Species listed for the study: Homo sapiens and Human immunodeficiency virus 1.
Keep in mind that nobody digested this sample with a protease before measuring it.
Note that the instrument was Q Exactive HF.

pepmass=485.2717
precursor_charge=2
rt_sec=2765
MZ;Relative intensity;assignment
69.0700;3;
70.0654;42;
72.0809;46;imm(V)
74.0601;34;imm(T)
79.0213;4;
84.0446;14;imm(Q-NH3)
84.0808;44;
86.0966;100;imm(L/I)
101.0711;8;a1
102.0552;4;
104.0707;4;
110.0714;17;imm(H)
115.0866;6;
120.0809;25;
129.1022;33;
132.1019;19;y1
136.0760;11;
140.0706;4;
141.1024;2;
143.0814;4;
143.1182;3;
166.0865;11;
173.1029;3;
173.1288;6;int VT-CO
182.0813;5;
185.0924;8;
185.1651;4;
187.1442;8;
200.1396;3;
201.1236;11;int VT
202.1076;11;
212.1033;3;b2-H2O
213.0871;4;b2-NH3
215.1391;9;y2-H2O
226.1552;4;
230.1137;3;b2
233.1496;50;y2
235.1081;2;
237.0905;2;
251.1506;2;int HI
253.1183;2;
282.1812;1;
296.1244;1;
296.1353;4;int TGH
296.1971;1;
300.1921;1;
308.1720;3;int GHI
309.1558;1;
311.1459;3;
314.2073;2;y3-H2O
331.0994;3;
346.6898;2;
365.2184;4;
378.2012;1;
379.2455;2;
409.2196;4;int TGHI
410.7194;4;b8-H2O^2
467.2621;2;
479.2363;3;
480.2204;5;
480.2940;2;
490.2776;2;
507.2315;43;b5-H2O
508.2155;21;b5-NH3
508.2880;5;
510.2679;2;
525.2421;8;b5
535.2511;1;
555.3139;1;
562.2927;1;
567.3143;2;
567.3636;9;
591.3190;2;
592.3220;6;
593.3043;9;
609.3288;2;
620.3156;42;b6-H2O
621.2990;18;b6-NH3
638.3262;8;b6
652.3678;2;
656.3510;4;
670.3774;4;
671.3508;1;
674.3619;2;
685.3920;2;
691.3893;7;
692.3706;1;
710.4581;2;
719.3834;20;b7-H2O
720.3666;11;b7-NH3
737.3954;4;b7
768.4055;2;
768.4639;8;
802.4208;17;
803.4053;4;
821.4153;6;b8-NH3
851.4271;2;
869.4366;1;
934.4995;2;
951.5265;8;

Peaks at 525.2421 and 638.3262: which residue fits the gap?
Spacing 113.0841 -> leucine or isoleucine (L/I), residue mass 113.0841.

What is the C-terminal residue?
The residue is leucine or isoleucine (L/I).

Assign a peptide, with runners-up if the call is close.
QTTGHIVTL
Estimated confidence: very high, 99%

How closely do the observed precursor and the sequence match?
-0.3 ppm, based on a calculated m/z of 485.2718.

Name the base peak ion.
m/z 86.0966 = imm(L/I); the immonium ion of leucine or isoleucine.

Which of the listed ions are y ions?
y1 and y2.